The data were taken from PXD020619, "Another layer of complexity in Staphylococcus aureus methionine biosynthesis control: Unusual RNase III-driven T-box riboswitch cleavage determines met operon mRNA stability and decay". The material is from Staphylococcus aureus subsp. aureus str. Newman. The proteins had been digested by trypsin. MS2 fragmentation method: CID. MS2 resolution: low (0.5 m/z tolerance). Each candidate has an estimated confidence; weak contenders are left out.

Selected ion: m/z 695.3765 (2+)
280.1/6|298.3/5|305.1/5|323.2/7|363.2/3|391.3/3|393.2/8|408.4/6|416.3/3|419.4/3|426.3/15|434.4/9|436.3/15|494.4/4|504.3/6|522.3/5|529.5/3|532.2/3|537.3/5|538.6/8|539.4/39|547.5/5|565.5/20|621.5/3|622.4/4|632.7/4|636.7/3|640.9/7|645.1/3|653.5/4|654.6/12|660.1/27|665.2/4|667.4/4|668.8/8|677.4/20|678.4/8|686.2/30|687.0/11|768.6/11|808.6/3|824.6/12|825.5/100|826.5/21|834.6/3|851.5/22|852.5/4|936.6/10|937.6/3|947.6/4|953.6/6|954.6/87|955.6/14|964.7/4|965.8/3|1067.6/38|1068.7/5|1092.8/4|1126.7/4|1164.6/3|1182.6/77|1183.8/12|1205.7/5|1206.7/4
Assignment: AK[+8.0142]DIEGNDIQLR[+10.0083] (confidence 0.99)
Mods: a heavy SILAC label on K2 and a heavy SILAC label on R12
Precursor error: +0.4 ppm
Intensity explained: 77%
Backbone bonds with an ion: 11 of 11
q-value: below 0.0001
Precursor neutral mass: 1388.738 Da
Labelled peaks:
825.5  y7
954.6  y8
1182.6  y10
539.4  y4
1067.6  y9
686.2  precursor-H2O^2+
660.1  y11^2+
851.5  b8
826.5  y7 isotope
565.5  b5
436.3  b4
426.3  y3
955.6  y8 isotope
654.6  y5
1183.8  y10 isotope
768.6  y6
936.6  y8-H2O or a9
323.2  b3
1205.7  b11
1068.7  y9 isotope
298.3  y2
537.3  a5
522.3  y4-NH3
305.1  b3-H2O
852.5  b8 isotope
622.4  b6
1206.7  b11 isotope
947.6  b9-NH3
419.4  b4-NH3
1164.6  y10-H2O